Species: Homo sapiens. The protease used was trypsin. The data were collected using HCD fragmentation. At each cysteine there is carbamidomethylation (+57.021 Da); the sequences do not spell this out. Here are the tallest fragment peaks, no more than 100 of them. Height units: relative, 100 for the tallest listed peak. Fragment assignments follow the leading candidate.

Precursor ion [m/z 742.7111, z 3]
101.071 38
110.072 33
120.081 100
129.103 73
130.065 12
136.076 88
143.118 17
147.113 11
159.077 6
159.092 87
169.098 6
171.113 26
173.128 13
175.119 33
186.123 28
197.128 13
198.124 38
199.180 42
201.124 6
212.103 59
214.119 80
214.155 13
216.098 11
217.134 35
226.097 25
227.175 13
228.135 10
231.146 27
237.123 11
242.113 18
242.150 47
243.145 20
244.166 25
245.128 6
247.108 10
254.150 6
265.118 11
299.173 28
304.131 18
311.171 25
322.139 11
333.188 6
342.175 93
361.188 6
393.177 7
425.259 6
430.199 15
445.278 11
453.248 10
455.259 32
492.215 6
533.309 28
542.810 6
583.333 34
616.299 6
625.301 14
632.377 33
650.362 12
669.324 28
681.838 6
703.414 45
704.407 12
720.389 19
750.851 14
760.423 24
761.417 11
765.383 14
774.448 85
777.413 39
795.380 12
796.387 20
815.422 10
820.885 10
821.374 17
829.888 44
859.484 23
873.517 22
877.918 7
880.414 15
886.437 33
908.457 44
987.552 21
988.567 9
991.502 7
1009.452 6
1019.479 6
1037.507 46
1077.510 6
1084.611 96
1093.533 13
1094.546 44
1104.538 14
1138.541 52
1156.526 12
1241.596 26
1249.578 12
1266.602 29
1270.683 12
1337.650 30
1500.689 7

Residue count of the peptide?
The peptide has 20 residues.

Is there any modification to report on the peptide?
Yes, this peptide carries carbamylation on the N-terminus.

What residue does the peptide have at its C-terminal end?
R, arginine.

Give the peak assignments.
  175.119 y1 +R
  425.259 y3 +HL
  583.333 y5 +GT
  720.389 y6 +H
  777.413 y7 +G
  908.457 y8 +M
  1037.507 y9 +E
  1138.541 y10 +T
  1266.602 y11 +Q
  1337.650 y12 +A
  669.324 y12^2
  1500.689 y13 +Y
  750.851 y13^2
  829.888 y15^2 +GT
  886.437 y16^2 +I
  214.119 b2 +[Carbamyl]-GL
  342.175 b3 +Q
  455.259 b4 +I
  1019.479 y9-H2O
  1249.578 y11-NH3
  625.301 y11-NH3^2
  820.885 y15-H2O^2
  821.374 y15-NH3^2
  877.918 y16-NH3^2
  186.123 a2
  304.131 GTY-H2O internal
  322.139 GTY internal
  393.177 GTYA internal
  101.071 Q immonium
  110.072 H immonium
  136.076 Y immonium

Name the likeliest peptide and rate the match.
[Carbamyl]-GLQIIGTYAQTEMGHGTHLR (very strong, 99%)

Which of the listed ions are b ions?
b2, b3 and b4.

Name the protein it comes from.
Peroxisomal acyl-coenzyme A oxidase 1 (ACOX1, Q15067), residues 129 to 148.

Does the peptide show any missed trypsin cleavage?
No.

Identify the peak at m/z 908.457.
The ion at m/z 908.457 is y8, corresponding to the last 8 residues (MGHGTHLR), charge 1+.